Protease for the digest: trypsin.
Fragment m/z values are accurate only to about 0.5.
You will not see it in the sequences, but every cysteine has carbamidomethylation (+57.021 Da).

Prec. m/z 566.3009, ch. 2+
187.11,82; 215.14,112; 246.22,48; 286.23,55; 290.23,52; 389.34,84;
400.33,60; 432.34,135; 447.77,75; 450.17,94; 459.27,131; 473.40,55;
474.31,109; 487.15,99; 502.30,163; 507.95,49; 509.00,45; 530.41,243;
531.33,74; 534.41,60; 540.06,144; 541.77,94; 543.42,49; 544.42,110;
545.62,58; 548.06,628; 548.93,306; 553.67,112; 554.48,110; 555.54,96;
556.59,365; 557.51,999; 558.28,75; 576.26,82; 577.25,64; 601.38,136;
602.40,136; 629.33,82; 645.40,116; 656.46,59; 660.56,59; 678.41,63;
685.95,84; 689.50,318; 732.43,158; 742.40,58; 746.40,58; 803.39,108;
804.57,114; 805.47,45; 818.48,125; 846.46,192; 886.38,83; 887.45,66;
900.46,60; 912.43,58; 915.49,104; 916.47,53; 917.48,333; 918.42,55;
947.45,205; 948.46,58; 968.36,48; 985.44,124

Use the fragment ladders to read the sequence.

The precursor is at m/z 566.3009, its charge is 2+, and its neutral mass is 1130.587 Da.

From a start of water plus a proton (19.018), the y ions read from the C-terminal end:
y2 246.22: +227.20 = a gap that may be A + R, or K/Q + V, or L/I + N (this step gives no order)
y4 473.40: +227.18 = a gap that may be A + R, or K/Q + V, or L/I + N (this step gives no order)
y5 544.42: +71.02 = A
y6 645.40: +100.98 = T
y7 732.43: +87.03 = S
y8 846.46: +114.03 = N
y9 917.48: +71.02 = A
Between the last y ion and the whole peptide (MH+): 214.11 = a gap that may be D + V, or L/I + T (this step gives no order)

b ions: N-terminus first, starting mass one proton (1.007):
b2 215.14: +214.13 = a gap that may be D + V, or L/I + T (this step gives no order)
b3 286.23: +71.09 = A
b4 400.33: +114.10 = N
b5 487.15: +86.82 = S
b 886.38: +399.23 = an unread stretch
b 985.44: +99.06 = V
Gap from the last b ion to MH+ - H2O: 128.14 = K/Q

From these steps alone: [gap 214.13]ANSTA[gap 227.18]V(K/Q).

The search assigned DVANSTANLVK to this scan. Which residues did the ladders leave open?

Gap 214.13 -> DV (214.095)
Gap 227.18 -> NL (227.127)
Total: 1130.593 Da calculated, 1130.587 Da from the precursor.

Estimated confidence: 99%
Annotated peaks: 187.11 a2+, 215.14 b2+, 246.22 y2+, 286.23 b3+, 400.33 b4+, 459.27 y9++ or a5+, 473.40 y4+, 487.15 b5+, 544.42 y5+, 557.51 precursor-H2O++, 645.40 y6+, 732.43 y7+, 846.46 y8+, 886.38 b9+, 900.46 y9-NH3+, 917.48 y9+, 918.42 y9+ isotope, 985.44 b10+